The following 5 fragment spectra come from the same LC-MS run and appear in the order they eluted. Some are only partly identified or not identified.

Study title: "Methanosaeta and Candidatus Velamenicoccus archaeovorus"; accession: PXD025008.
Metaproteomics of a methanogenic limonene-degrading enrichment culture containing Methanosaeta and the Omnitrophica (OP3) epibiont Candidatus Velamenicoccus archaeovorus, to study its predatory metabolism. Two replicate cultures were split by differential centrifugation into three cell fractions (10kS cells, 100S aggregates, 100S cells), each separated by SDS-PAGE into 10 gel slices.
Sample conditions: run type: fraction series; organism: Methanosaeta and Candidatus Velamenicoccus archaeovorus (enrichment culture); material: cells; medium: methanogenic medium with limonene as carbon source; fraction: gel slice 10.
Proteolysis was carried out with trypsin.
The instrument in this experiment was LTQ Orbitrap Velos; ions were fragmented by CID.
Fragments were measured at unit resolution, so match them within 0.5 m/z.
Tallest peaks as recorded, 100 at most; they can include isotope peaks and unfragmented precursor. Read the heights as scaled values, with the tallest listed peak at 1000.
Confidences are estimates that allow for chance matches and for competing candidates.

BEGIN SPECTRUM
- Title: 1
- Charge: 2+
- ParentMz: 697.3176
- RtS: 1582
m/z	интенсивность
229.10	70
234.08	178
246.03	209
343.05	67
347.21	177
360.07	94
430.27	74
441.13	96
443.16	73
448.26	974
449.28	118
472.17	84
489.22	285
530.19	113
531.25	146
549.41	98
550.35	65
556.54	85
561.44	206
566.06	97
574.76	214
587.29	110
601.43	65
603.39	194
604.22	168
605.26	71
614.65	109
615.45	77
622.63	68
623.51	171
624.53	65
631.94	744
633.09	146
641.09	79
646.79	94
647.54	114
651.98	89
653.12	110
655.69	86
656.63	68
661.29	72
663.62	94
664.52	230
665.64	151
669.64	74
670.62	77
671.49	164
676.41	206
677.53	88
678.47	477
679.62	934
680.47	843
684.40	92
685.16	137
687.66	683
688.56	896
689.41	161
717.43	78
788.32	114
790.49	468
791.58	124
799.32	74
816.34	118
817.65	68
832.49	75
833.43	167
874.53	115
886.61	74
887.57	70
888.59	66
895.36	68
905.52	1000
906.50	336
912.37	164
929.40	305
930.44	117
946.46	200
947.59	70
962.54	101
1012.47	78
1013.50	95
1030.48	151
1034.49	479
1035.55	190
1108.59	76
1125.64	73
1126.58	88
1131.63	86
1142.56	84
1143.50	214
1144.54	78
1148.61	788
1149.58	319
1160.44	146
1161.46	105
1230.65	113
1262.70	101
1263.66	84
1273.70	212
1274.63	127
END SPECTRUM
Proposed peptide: MNNEDNDITLSK (secure)
Bonds covered: 10 of 11
Cleavage: one end was not made by the enzyme
Peak annotations:
m/z 234.08: y2 +SK
m/z 347.21: y3 +L
m/z 448.26: y4 +T
m/z 561.44: y5 +I
m/z 676.41: y6 +D
m/z 790.49: y7 +N
m/z 905.52: y8 +D
m/z 1034.49: y9 +E
m/z 1148.61: y10 +N
m/z 1262.70: y11 +N
m/z 631.94: y11²⁺
m/z 246.03: b2 +MN
m/z 360.07: b3 +N
m/z 489.22: b4 +E
m/z 604.22: b5 +D
m/z 833.43: b7 +ND
m/z 946.46: b8 +I
m/z 1160.44: b10 +TL
m/z 430.27: y4-H2O
m/z 229.10: b2-NH3
m/z 343.05: b3-NH3
m/z 472.17: b4-NH3
m/z 587.29: b5-NH3
m/z 816.34: b7-NH3
m/z 929.40: b8-NH3
m/z 1030.48: b9-NH3
m/z 1142.56: b10-H2O
m/z 1143.50: b10-NH3
m/z 688.56: prec-H2O²⁺
m/z 449.28: y4+i
m/z 605.26: b5+i
m/z 677.53: y6+i
m/z 791.58: y7+i
m/z 906.50: y8+i
m/z 930.44: b8-NH3+i
m/z 947.59: b8+i
m/z 1035.55: y9+i
m/z 1144.54: b10-NH3+i
m/z 1149.58: y10+i
m/z 1161.46: b10+i
m/z 1263.66: y11+i

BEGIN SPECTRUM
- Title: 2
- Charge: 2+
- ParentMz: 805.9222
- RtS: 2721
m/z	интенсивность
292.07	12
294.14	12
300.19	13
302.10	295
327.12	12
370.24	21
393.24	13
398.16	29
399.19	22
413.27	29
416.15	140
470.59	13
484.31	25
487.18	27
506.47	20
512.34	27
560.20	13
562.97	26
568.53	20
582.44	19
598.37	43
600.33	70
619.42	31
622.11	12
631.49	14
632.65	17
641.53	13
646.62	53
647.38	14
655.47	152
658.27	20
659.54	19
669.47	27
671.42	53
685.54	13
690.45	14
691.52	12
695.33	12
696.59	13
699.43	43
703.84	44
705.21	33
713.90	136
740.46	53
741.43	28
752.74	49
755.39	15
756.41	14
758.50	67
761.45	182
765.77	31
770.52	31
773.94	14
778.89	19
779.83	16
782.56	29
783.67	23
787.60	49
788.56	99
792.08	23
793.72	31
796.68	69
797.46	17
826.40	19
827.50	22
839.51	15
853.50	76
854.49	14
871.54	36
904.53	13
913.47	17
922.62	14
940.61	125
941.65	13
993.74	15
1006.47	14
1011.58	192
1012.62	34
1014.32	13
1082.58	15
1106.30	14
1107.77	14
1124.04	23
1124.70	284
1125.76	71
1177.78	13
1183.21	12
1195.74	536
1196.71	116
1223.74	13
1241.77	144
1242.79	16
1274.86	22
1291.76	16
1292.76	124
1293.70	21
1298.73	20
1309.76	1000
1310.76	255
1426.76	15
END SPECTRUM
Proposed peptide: ALGKPTGDLSALANPDA (secure)
Bonds covered: 11 of 16
Cleavage: one end was not made by the enzyme
Peak annotations:
m/z 302.10: y3 +PDA
m/z 416.15: y4 +N
m/z 487.18: y5 +A
m/z 600.33: y6 +L
m/z 671.42: y7 +A
m/z 758.50: y8 +S
m/z 871.54: y9 +L
m/z 1241.77: y13
m/z 713.90: y15²⁺ +GK
m/z 770.52: y16²⁺ +L
m/z 370.24: b4
m/z 568.53: b6 +PT
m/z 940.61: b10
m/z 1011.58: b11 +A
m/z 1124.70: b12 +L
m/z 1195.74: b13 +A
m/z 1309.76: b14 +N
m/z 655.47: b14²⁺
m/z 398.16: y4-H2O
m/z 1292.76: b14-NH3
m/z 761.45: b16²⁺ or y16-H2O²⁺
m/z 941.65: b10+i
m/z 1012.62: b11+i
m/z 1125.76: b12+i
m/z 1196.71: b13+i
m/z 1242.79: y13+i
m/z 1293.70: b14-NH3+i
m/z 1310.76: b14+i

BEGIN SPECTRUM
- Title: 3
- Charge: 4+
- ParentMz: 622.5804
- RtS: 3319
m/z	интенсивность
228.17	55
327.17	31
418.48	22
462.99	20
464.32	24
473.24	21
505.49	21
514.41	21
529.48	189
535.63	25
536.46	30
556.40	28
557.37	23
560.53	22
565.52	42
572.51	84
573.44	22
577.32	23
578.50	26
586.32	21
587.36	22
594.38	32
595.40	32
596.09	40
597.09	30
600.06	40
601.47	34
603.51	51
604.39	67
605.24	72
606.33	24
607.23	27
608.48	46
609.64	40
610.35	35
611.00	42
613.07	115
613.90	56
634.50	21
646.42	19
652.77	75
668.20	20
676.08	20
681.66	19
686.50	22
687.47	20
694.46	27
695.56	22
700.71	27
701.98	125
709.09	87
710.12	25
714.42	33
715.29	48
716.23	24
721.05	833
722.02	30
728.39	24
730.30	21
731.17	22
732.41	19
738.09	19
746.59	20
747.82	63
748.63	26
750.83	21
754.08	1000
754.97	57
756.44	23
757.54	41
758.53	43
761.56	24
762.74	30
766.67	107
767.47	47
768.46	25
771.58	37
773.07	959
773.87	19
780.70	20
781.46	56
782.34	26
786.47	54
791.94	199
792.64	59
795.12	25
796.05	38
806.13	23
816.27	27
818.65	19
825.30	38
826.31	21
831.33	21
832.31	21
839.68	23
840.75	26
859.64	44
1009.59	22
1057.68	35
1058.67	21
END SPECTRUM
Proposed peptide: LNVGFTHSVDYPVPEGIKIDASK at M+1 (secure)
Bonds covered: 7 of 22
Peak annotations:
m/z 1057.68: y10
m/z 529.48: y10²⁺
m/z 709.09: y13²⁺ +YPV
m/z 766.67: y14²⁺ +D
m/z 701.98: y19³⁺
m/z 721.05: y20³⁺ +G
m/z 754.08: y21³⁺ +V
m/z 791.94: y22³⁺ +N
m/z 228.17: b2 +LN
m/z 327.17: b3 +V
m/z 613.07: y17-H2O³⁺
m/z 1058.67: y10+i

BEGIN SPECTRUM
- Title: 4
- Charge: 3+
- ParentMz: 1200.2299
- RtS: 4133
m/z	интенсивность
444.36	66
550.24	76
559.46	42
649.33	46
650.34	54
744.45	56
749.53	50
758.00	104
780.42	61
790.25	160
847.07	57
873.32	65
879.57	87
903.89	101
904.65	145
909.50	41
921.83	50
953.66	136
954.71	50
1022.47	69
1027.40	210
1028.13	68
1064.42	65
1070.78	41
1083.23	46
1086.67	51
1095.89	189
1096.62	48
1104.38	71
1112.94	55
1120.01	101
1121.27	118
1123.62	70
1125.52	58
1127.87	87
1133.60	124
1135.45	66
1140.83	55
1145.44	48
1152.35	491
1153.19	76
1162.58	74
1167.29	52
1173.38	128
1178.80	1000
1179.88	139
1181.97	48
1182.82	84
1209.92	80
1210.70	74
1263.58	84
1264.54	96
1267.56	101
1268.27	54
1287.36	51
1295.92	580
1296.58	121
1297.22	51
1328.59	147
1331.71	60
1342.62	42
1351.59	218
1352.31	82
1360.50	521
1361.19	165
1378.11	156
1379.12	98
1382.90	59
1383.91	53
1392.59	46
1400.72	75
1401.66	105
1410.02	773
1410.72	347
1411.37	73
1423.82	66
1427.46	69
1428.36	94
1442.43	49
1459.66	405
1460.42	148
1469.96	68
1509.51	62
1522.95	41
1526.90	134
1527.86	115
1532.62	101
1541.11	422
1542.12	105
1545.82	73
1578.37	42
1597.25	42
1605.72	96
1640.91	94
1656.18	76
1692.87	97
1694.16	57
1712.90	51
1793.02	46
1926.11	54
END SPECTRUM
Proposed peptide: LSSTEYVVEGDDLHFVN[Deamidated]NPAM[Oxidation]QQFWDDIRR (uncertain); alternatively LSSTEYVVEGDDLHFVNN[Deamidated]PAM[Oxidation]QQFWDDIRR (outside chance); alternatively LSSTEYVVEGDDLHFVNNPAM[Oxidation]Q[Deamidated]QFWDDIRR (outside chance); alternatively LSSTEYVVEGDDLHFVNNPAM[Oxidation]QQ[Deamidated]FWDDIRR (outside chance)
Peak annotations, assuming the first:
m/z 444.36: y3 +IRR
m/z 559.46: y4 +D
m/z 1135.45: y8
m/z 1263.58: y9 +Q
m/z 1410.72: y10 +M[Oxidation]
m/z 790.25: y12²⁺ +PA
m/z 904.65: y14²⁺ +N[Deamidated]N
m/z 1027.40: y16²⁺ +FV
m/z 1095.89: y17²⁺ +H
m/z 1152.35: y18²⁺ +L
m/z 1209.92: y19²⁺ +D
m/z 1295.92: y21²⁺ +GD
m/z 1360.50: y22²⁺ +E
m/z 1410.02: y23²⁺ +V
m/z 1459.66: y24²⁺ +V
m/z 1541.11: y25²⁺ +Y
m/z 1605.72: y26²⁺ +E
m/z 1656.18: y27²⁺ +T
m/z 1133.60: y28³⁺ +S
m/z 780.42: b7
m/z 879.57: b8 +V
m/z 1545.82: b14
m/z 1578.37: b27²⁺
m/z 1712.90: b29²⁺ +IR
m/z 1392.59: y10-H2O
m/z 1351.59: y22-H2O²⁺
m/z 1267.56: y20²⁺ or a12
m/z 1692.87: y13 or b15

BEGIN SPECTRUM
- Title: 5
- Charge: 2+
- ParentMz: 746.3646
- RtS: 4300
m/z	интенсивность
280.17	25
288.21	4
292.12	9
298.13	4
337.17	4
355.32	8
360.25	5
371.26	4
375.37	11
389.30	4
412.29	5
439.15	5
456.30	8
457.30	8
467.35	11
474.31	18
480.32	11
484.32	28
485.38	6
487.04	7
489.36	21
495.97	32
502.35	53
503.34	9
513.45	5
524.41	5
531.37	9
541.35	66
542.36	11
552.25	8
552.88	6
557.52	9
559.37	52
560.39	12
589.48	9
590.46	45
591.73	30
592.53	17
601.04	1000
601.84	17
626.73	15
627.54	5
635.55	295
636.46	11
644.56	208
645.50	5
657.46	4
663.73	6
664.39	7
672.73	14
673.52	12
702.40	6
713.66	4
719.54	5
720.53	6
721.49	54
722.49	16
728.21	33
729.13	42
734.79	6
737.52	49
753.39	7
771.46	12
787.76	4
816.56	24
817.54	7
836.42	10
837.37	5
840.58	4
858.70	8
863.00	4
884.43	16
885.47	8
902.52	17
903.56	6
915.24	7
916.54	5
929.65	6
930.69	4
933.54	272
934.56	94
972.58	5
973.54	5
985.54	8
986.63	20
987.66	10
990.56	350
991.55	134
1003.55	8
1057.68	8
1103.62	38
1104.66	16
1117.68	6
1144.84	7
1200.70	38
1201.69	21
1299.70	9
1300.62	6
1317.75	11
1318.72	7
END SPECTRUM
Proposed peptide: FGSPLGPDMTNSIR (secure)
Bonds covered: 8 of 13
Cleavage: one end was not made by the enzyme
Peak annotations:
m/z 489.36: y4
m/z 590.46: y5 +T
m/z 721.49: y6 +M
m/z 933.54: y8 +PD
m/z 990.56: y9 +G
m/z 495.97: y9²⁺
m/z 1103.62: y10 +L
m/z 1200.70: y11 +P
m/z 601.04: y11²⁺
m/z 644.56: y12²⁺ +S
m/z 502.35: b5
m/z 559.37: b6 +G
m/z 635.55: y12-H2O²⁺
m/z 484.32: b5-H2O
m/z 541.35: b6-H2O
m/z 737.52: prec-H2O²⁺
m/z 485.38: b5-H2O+i
m/z 503.34: b5+i
m/z 542.36: b6-H2O+i
m/z 560.39: b6+i
m/z 722.49: y6+i
m/z 934.56: y8+i
m/z 991.55: y9+i
m/z 1104.66: y10+i
m/z 1201.69: y11+i